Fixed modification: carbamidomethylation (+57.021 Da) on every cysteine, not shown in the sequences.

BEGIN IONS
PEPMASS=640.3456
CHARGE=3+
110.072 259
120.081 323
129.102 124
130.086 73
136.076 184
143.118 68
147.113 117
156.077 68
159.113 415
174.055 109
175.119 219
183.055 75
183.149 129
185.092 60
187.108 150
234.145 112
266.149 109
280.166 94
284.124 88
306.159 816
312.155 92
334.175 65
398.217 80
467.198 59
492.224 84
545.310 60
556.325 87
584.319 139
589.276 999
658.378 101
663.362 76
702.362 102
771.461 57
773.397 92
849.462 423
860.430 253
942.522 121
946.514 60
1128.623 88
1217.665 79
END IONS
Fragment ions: 175.12: y1+, 306.16: y2+, 492.22: y4+, 589.28: y5+, 702.36: y6+, 773.40: y7+, 860.43: y8+, 187.11: b2+, 334.18: b3+, 584.32: b5+, 849.46: b8+, 946.51: b9+, 1217.67: b12+, 663.36: b6-H2O+, 1128.62: b11-H2O+, 159.11: a2+, 556.33: a5+, 266.15: PPA internal, 284.12: PAD internal, 398.22: FLH internal, 110.07: immonium H, 120.08: immonium F
Best candidate: SVFLHPPAPISALPADMR (99%)
Calculated mass: 1918.0135 Da | Precursor error: +0.8 ppm | Neutral mass: 1918.015 Da | Order not fixed by the main ion series: S1-V2, L4-H5, P6-A8, A15-D16

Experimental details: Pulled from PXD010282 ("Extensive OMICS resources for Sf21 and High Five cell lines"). Organisms in this study: Spodoptera frugiperda and Trichoplusia ni. Conditions of this sample: strain: Sf21; material: cells; extract: tryptic peptides, high pH reversed-phase prefractionated; method: MaxQuant Andromeda peak list, HCD FTMS. Protease: trypsin. Fragment peaks have been charge-reduced to 1+ wherever their charge could be determined.